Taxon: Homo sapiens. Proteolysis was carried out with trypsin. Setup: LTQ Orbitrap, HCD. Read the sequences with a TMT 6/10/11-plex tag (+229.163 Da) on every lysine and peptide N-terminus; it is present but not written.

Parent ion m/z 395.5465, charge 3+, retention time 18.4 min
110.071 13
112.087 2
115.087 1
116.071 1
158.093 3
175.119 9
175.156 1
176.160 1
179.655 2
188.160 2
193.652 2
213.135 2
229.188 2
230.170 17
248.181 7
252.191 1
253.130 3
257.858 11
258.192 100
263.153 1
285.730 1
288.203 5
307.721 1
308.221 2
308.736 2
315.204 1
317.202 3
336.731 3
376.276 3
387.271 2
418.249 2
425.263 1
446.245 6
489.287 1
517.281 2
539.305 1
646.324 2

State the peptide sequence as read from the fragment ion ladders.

At charge 3+, a precursor m/z of 395.5465 gives a neutral mass of 1183.618 Da.

y-ion series, C-terminus onward, starting at 19.018 (water plus a proton):
y1 175.119: +156.101 = R
y2 288.203: +113.084 = L/I
y3 425.263: +137.060 = H
y4 539.305: +114.042 = N
From the last y ion to the intact peptide (MH+): 645.32 = residues not identified by this step

b ladder, read from the N-terminal end, beginning with a proton (1.007):
b1 317.202: +316.195 = S with the terminal +229.16
b2 446.245: +129.043 = E
b3 517.281: +71.036 = A
b4 646.324: +129.043 = E

The matching sequence is SEAENHIR, which has a calculated mass of 1183.615 Da. These steps cannot tell L from I.

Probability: 99%
Fragment assignments: 230.170 (cleaved tag), 110.071 (imm(H)), 175.119 (y1), 446.245 (b2), 288.203 (y2), 158.093 (y1-NH3), 317.202 (b1), 517.281 (b3), 418.249 (a2), 112.087 (imm(R-NH3)), 213.135 (y3++), 646.324 (b4), 425.263 (y3), 539.305 (y4), 489.287 (a3)